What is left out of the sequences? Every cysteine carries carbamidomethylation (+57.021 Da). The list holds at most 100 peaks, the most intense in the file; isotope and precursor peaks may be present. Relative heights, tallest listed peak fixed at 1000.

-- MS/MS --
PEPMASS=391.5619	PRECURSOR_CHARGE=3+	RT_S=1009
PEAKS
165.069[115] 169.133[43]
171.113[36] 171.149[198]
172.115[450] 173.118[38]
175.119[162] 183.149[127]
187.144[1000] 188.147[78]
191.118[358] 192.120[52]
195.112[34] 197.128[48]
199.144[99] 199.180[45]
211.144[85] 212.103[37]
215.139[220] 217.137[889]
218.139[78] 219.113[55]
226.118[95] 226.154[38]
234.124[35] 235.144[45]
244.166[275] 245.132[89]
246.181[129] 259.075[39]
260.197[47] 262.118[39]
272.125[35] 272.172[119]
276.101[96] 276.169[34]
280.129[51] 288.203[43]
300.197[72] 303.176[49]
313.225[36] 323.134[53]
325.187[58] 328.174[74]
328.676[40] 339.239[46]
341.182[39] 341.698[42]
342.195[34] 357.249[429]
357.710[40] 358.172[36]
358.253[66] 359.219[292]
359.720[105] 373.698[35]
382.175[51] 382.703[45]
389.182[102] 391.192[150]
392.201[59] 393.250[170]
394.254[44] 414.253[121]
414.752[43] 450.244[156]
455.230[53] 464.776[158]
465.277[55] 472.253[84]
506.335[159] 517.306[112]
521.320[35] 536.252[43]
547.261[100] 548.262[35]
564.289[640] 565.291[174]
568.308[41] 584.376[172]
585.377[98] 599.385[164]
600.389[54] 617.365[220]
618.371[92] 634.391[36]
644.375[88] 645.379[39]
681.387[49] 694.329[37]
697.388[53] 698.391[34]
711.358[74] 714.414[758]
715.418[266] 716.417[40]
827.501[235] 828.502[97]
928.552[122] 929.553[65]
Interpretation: MITIDNKPIK
Confidence: 99%
PTMs: none; Molecular formula: C52H93N13O15S; Mass error: +0.3 ppm; Intensity explained: 33%; Backbone bonds with an ion: 7 of 9; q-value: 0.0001; Observed mass: 1171.664 Da
Annotation: 217.14 = a2, 218.14 = a2 13C, 245.13 = b2, 260.20 = y2, 300.20 = y5(2+), 339.24 = y3-18, 357.25 = y3, 357.71 = y6(2+), 358.17 = int(DNK), 358.25 = y3 13C, 414.25 = y7(2+), 414.75 = y7(2+) 13C, 464.78 = y8(2+), 465.28 = y8(2+) 13C, 521.32 = y9(2+), 599.39 = y5, 600.39 = y5 13C, 697.39 = y6-17, 698.39 = y6-17 13C, 714.41 = y6, 715.42 = y6 13C, 716.42 = y6 13C2, 827.50 = y7, 828.50 = y7 13C, 928.55 = y8, 929.55 = y8 13C

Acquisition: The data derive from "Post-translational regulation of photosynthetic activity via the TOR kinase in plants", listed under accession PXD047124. Organism(s): Nicotiana benthamiana. Digestion: trypsin. Measured on Q Exactive (HCD).